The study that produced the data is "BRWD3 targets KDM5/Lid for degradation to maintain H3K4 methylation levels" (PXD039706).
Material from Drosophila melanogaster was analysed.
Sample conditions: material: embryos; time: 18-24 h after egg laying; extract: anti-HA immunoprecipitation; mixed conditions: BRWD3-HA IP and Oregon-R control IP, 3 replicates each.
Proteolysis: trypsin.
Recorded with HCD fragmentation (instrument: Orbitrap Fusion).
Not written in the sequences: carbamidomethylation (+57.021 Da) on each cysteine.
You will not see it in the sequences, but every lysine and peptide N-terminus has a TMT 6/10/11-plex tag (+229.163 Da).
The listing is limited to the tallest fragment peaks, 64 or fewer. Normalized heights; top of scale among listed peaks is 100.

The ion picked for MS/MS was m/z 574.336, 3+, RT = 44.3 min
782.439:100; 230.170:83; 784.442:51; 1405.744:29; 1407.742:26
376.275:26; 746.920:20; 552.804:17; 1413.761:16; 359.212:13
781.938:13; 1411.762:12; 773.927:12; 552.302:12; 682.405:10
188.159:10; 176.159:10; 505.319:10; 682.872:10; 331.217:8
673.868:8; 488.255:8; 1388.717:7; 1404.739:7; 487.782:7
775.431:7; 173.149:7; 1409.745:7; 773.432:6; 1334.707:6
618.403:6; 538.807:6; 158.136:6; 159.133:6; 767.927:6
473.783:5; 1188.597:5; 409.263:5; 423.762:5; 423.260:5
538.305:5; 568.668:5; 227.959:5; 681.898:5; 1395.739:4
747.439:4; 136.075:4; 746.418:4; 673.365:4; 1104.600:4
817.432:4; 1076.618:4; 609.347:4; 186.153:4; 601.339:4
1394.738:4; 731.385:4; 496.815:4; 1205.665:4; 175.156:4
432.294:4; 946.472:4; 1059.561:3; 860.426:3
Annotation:
cleaved tag	230.170
a1	331.217
b1	359.212
y1	376.275
b3^2	423.260
b3^2 M+1	423.762
b4^2	487.782
y2	505.319
b5^2	552.302
y3	618.403
b7^2	673.365
y7^2	681.898
y4	747.439
Likeliest peptide: EKEEELEK
Confidence in the match: fairly confident, 90%
Mods: only the fixed ones
Share of listed intensity explained: 26%
Cleavages seen: 6 of 7
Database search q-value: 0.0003
Protein match: Proteasome subunit alpha type-7-1 (Prosalpha4, P22769)
Protein's organism: Drosophila melanogaster
Order taken from the database: K2-E3